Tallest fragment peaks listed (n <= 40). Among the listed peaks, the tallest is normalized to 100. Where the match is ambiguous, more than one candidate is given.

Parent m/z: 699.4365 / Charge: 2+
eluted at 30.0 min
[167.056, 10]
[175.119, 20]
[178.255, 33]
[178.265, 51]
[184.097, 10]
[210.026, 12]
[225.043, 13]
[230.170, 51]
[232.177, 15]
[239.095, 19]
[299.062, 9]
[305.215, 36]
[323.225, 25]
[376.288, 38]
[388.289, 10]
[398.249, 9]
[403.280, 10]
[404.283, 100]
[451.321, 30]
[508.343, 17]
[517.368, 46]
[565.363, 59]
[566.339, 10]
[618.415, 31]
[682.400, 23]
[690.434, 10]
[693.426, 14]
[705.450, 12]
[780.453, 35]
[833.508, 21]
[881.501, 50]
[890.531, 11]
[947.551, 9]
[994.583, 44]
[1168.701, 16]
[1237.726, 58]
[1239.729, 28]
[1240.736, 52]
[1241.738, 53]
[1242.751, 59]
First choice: (+304.21)-VITSQGGK(+304.21) (0.99)
Calculated monoisotopic mass: 1396.8535 Da
Precursor error: +3.5 ppm
Intensity explained: 49%
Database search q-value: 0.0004
Protein: Myocyte-specific enhancer factor 2D (Mef2d, Q63943)
Species: Mus musculus
Residues whose order the peaks leave open: none
Peaks accounted for:
404.283 b1
565.363 y3
881.501 y6
517.368 b2
994.583 y7
376.288 a1
305.215 tag ion
780.453 y5
618.415 b3
451.321 y1
833.508 b5
508.343 y2
693.426 y4
705.450 b4
890.531 b6
690.434 p-H2O++
947.551 b7

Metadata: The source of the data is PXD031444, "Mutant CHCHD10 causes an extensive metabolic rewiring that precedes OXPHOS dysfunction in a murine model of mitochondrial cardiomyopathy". The specimen is from Mus musculus. Recorded for this sample: material: heart. Enzyme: trypsin. Spectra were acquired by HCD fragmentation; the instrument was Orbitrap Fusion Lumos.